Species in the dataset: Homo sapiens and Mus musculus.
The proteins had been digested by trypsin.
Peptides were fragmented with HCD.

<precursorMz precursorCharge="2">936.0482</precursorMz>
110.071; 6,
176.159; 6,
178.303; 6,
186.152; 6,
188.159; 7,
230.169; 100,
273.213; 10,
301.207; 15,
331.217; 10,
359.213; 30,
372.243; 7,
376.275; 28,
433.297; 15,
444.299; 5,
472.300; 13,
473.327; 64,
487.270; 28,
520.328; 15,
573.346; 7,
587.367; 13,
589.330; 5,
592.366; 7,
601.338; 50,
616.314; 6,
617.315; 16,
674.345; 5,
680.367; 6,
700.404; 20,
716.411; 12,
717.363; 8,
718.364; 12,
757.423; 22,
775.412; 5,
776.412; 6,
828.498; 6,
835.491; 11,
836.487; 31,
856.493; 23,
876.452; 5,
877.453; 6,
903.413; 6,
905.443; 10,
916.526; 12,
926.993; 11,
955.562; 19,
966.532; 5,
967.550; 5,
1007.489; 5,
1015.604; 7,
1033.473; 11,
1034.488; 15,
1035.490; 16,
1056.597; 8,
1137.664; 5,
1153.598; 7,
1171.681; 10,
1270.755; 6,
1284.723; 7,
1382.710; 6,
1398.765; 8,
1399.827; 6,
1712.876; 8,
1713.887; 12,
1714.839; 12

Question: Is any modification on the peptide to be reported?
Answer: Yes, namely a TMT 6/10/11-plex tag on the N-terminus and a TMT 6/10/11-plex tag on K13.

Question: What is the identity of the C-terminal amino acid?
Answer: Lysine (K)

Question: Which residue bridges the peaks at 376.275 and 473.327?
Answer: The separation is 97.052, consistent with proline (P) at residue mass 97.053.

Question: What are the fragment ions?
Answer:
- y1+ +K[TMT6plex], 376.275
- y2+ +P, 473.327
- y3+ +N, 587.367
- y4+ +E, 716.411
- y6+ +TV, 916.526
- y7+ +V, 1015.604
- y9+ +GV, 1171.681
- y10+ +V, 1270.755
- b1+ +[TMT6plex]-E, 359.213
- b2+ +I, 472.300
- b3+ +E, 601.338
- b4+ +V, 700.404
- b5+ +G, 757.423
- b6+ +V, 856.493
- b7+ +V, 955.562
- b8+ +T, 1056.597
- b10+ +VE, 1284.723
- b11+ +N, 1398.765
- b9-H2O+, 1137.664
- a1+, 331.217
- a2+, 444.299
- a3+, 573.346
- a6+, 828.498
- whole tag, 230.169

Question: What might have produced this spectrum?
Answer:
#1 [TMT6plex]-EIEVGVVTVENPK[TMT6plex] 99%

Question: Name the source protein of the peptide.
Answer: Proteasome subunit alpha type-6 (PSMA6, P60900, Homo sapiens), residues 214 to 226; number of other genes with the same peptide: 1.

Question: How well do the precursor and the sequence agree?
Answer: Theoretical m/z = 936.0481, thus error = +0.1 ppm.